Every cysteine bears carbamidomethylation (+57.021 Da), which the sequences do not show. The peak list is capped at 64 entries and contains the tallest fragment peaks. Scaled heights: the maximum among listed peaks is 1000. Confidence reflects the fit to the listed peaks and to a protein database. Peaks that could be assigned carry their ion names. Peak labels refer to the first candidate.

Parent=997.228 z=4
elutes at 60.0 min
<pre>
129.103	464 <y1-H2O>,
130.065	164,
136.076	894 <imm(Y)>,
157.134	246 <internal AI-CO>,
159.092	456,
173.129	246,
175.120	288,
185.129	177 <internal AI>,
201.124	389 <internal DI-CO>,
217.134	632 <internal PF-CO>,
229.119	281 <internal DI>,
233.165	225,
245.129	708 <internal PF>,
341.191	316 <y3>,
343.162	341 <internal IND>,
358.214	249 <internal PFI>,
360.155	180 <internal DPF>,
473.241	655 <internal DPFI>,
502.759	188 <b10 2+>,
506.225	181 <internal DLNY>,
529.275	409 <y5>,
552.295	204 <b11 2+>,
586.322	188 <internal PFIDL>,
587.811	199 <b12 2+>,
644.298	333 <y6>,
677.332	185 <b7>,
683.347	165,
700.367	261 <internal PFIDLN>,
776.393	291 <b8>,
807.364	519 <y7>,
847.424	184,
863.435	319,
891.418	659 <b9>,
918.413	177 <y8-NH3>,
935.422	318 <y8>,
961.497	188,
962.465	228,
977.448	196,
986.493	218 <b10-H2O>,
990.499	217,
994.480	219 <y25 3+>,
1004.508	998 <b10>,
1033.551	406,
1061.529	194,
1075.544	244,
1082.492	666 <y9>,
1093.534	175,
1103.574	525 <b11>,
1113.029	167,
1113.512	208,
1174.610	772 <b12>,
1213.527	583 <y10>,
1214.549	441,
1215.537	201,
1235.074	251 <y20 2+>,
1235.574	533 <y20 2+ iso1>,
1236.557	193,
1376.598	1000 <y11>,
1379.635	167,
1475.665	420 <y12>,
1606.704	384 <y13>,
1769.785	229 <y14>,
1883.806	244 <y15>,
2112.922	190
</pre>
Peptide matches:
- AAFN(+0.98)SGKVDIVAINDPFIDLNYMVYMFQYDSTHGK isolated at M+1, probability 0.85
Modifications: deamidation on N4 | Theoretical neutral mass: 3983.8750 Da | Explained intensity: 75% | Backbone bonds with an ion: 19 of 34 | From protein: Glyceraldehyde-3-phosphate dehydrogenase (GAPDH, P04406) | Protein positions: 21-55 | Organism: Homo sapiens | Precursor neutral mass: 3984.883 Da (M+1 peak)

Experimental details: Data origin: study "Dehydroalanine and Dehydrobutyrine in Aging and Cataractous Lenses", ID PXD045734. The material is from Homo sapiens. The sample: material: lens fiber cells; extract: urea-soluble fraction. Peptides were produced with trypsin as the protease. How were the spectra acquired? On Q Exactive, using HCD.